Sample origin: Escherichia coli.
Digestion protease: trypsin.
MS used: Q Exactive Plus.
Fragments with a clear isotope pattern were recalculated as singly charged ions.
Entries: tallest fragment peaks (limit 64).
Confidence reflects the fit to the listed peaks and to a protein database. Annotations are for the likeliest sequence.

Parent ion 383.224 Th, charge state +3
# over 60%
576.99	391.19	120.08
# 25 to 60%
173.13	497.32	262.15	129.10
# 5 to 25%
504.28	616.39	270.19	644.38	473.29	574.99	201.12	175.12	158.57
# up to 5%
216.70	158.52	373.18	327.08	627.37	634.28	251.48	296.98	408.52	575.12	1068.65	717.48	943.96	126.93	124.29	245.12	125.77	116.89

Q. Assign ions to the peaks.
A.
imm F 120.08
y1+ 175.12
y2-NH3+ 245.12
y2+ 262.15
b2+ 270.19
y3-H2O+ 373.18
y3+ 391.19
b4+ 497.32
y4+ 504.28
a5+ 616.39
b5-NH3+ 627.37
b5+ 644.38

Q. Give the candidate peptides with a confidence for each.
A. RLLNFLESR - near certain, 99%

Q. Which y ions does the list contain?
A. y1, y2, y3 and y4.

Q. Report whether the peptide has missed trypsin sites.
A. missed=1; after R1.

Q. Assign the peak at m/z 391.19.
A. The peak at m/z 391.19 is assigned to y3+, which represents the last 3 residues (ESR), charge 1+.

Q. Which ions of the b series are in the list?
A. b2, b4 and b5.